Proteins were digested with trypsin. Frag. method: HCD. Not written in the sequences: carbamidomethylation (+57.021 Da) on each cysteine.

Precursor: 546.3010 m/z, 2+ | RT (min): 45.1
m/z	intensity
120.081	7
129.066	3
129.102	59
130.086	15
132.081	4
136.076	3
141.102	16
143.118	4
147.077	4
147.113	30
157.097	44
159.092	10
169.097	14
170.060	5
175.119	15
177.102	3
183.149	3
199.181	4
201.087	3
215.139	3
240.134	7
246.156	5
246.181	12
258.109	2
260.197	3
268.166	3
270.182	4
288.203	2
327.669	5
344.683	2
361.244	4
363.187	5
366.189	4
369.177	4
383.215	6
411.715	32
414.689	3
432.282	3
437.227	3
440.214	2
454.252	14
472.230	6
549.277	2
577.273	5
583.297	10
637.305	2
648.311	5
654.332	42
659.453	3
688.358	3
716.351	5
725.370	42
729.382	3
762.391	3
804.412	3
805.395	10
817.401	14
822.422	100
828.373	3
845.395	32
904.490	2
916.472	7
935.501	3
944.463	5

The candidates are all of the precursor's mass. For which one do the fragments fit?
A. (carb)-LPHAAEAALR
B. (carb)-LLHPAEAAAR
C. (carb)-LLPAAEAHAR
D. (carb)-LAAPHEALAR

Best fit: C

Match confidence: very high, 99%
Fragment matches:
a1: 129.102
internal PA-28: 141.102
b1: 157.097
internal PA: 169.097
y1: 175.119
internal AE: 201.087
internal PAA: 240.134
y2: 246.156
b2: 270.182
y6^2: 327.669
y7^2: 363.187
y3-17: 366.189
internal PAAE: 369.177
y3: 383.215
y8^2: 411.715
y4-17: 437.227
internal PAAEA: 440.214
y4: 454.252
internal PAAEAH: 577.273
y5: 583.297
y6-17: 637.305
y6: 654.332
y7: 725.370
y8-18: 804.412
y8-17: 805.395
y8: 822.422
y9: 935.501